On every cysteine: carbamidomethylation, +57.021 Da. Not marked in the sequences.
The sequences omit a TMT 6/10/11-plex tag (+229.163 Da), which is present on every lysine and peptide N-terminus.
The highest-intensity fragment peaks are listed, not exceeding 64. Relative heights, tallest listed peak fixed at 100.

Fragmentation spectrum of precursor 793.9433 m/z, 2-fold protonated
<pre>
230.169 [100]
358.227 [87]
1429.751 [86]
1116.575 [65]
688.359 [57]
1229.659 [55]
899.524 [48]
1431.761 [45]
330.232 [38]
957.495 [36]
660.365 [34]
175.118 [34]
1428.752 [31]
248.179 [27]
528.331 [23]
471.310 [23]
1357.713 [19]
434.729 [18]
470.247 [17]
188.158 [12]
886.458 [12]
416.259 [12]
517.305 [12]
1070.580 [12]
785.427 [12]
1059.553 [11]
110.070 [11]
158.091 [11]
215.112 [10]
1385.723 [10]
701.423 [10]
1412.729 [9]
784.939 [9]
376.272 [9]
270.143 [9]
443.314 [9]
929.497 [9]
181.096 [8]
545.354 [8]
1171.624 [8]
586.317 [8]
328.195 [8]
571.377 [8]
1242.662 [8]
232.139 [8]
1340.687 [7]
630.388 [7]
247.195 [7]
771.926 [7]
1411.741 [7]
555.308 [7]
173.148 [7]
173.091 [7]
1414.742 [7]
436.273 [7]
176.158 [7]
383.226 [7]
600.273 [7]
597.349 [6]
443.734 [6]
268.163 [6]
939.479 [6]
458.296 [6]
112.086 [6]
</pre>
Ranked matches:
  QLGCPTAITAIGR, 99%
Precursor mass error: -5.8 ppm | Matched intensity: 65% | Precursor neutral mass: 1585.872 Da
Fragment assignments: {"y1": 175.118, "y2": 232.139, "y4": 416.259, "y5": 517.305, "y6": 630.388, "y7": 701.423, "y9": 899.524, "y10": 1059.553, "y11": 1116.575, "y12": 1229.659, "b1": 358.227, "b2": 471.310, "b3": 528.331, "b4": 688.359, "b6": 886.458, "b7": 957.495, "b8": 1070.580, "b9": 1171.624, "b10": 1242.662, "y1-NH3": 158.091, "y2-NH3": 215.112, "y3-NH3": 328.195, "b7-H2O": 939.479, "a1": 330.232, "a2": 443.314, "a4": 660.365, "a7": 929.497, "precursor-H2O++": 784.939, "internal-TA": 173.091, "internal-PTA": 270.143, "internal-PTAI": 383.226, "internal-PTAITA": 555.308, "imm R-NH3": 112.086, "intact tag": 230.169}

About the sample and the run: Peptides were generated by digestion with trypsin. Fragmentation | HCD.